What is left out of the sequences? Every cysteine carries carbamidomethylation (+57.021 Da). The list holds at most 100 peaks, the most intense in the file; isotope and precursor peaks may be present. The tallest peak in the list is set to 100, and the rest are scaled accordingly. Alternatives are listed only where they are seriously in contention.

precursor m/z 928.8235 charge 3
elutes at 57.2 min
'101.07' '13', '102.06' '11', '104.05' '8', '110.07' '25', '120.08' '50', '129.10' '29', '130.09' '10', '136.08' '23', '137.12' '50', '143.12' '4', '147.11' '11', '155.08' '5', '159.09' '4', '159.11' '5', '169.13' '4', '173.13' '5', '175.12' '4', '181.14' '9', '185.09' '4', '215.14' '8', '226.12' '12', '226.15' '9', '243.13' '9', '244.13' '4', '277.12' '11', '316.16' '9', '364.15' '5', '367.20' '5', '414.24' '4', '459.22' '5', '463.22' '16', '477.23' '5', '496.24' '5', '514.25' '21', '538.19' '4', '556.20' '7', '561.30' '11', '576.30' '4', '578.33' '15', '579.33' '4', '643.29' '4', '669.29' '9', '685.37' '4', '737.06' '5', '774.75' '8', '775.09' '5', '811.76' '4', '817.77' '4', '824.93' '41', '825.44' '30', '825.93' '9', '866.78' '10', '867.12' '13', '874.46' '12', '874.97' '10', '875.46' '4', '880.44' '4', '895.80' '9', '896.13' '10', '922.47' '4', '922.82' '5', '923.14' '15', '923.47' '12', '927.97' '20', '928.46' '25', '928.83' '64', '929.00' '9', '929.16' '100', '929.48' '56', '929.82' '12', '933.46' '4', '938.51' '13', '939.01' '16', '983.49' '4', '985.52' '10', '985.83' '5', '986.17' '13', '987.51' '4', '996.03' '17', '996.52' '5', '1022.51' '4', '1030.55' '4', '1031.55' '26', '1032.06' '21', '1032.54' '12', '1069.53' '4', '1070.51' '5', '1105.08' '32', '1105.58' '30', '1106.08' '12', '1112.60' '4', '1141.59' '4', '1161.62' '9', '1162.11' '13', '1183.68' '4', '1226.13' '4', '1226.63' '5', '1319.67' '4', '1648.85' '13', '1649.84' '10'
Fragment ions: precursor^3 M+1 = 929.16, precursor^3 = 928.83, imm(F) = 120.08, y15^2 = 824.93, y20^2 = 1105.08, y15^2 M+1 = 825.44, y20^2 M+1 = 1105.58, y1-H2O = 129.10, y19^2 = 1031.55, y19^2 M+1 = 1032.06, y18^2 = 996.03, b4 = 463.22, y17^2 M+1 = 939.01, precursor-NH3^3 = 923.14, y15 = 1648.85, y17^2 = 938.51, y16^2 = 874.46, y20^2 M+2 = 1106.08, y1 = 147.11, imm(E) = 102.06, y1-NH3 = 130.09, y15 M+1 = 1649.84, y16^2 M+1 = 874.97, b3-H2O = 316.16, y21^2 = 1161.62, y24^3 = 895.80, int SFE = 364.15, int SFEL = 477.23, y22^2 M+1 = 1226.63, precursor-H2O^3 = 922.82, a2 = 159.11, int ADKV = 414.24, y18-NH3^2 = 987.51, b16-NH3^2 = 880.44, y22^3 = 817.77, b5 = 576.30, b24^2 = 1319.67, y22^2 = 1226.13
Likeliest peptide: VSFELFADKVPKTAENFRALSTGEK
Conf.: high
Could also be: none close
Modified residues: none; Chemical formula: C126H198N32O39; Precursor mass error: -0.3 ppm; Matched intensity: 52%; Cleavages seen: 10 of 24; Protein's organism: Homo sapiens; Observed mass: 2783.449 Da; Order taken from the database: S2-F3, P11-E24

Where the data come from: Source species: Homo sapiens. Conditions of this sample: strain: MCF-7; material: cell lysate; method: SILAC, Q Exactive; silac pair: MCF-7 vs MCF-7 control. The proteins were cleaved with trypsin. Ion dissociation was performed by HCD.